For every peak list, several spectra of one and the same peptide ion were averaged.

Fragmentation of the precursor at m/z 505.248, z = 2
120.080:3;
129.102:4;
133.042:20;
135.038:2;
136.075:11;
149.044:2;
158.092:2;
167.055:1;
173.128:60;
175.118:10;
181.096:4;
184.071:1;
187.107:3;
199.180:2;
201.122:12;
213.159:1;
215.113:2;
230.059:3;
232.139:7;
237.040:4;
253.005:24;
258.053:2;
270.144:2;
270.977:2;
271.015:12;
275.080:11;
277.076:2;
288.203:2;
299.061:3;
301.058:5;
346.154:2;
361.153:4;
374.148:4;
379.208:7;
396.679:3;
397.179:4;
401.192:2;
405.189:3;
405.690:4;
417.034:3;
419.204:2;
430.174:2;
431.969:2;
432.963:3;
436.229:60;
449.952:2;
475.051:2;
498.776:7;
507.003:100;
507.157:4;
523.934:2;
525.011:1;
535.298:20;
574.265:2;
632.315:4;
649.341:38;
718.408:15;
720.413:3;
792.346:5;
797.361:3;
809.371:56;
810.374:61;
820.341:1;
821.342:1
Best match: SLC(+57.02)NVGFGR (very strong, 99%)
Explained intensity: 51%; Bonds covered: 7 of 8; Species: Homo sapiens; Order not fixed by the main ion series: S1-L2
Fragment matches: {"Imm-F": 120.080, "Imm-C(cam)": 133.042, "y1-NH3": 158.092, "a2": 173.128, "y1": 175.118, "b2": 201.122, "y2-NH3": 215.113, "y2": 232.139, "internal C(+57.02)N": 275.080, "b3": 361.153, "internal C(+57.02)NV": 374.148, "y3": 379.208, "y7-NH3 2+": 396.679, "y7 2+": 405.189, "y4-NH3": 419.204, "y4": 436.229, "y5": 535.298, "b5": 574.265, "y6-NH3": 632.315, "y6": 649.341, "y7-NH3": 792.346, "y7": 809.371}

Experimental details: Sample: Homo sapiens. Ion dissociation was performed by HCD.